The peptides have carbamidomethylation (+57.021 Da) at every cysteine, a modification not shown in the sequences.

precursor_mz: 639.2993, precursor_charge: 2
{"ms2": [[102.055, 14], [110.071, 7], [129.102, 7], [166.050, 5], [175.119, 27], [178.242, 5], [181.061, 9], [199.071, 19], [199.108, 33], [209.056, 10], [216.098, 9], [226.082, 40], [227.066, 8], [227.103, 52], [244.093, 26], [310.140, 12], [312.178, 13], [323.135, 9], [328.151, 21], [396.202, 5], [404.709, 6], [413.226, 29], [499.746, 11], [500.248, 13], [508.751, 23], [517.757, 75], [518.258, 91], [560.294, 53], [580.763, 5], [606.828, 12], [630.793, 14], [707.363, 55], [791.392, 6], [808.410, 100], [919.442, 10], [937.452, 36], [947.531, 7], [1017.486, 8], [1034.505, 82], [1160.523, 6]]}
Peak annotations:
175.119	y1 +R
312.178	y2 +H
413.226	y3 +T
560.294	y4 +F
707.363	y5 +F
808.410	y6 +T
404.709	y6++
937.452	y7 +E
1034.505	y8 +P
517.757	y8++
244.093	b2 +EN
396.202	y3-NH3
919.442	y7-H2O
1017.486	y8-NH3
508.751	y8-H2O++
226.082	b2-H2O
227.066	b2-NH3
323.135	b3-H2O
102.055	a1
216.098	a2
199.108	internal-PE-CO
227.103	internal-PE
310.140	internal-PET-H2O
328.151	internal-PET
110.071	H immonium
518.258	y8++ iso1
ID: ENPETFFTHR
Match probability: 99%
Other possibilities: none in contention
Intensity explained: 87%
Bonds covered: 8 of 9
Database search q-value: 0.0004
Measured neutral mass: 1276.584 Da

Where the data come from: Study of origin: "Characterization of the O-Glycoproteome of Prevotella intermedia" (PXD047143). Species sampled: Prevotella intermedia ATCC 25611 = DSM 20706. Experimental condition: strain: ATCC 25611. Digested with trypsin. Acquired on Orbitrap Fusion Lumos with HCD.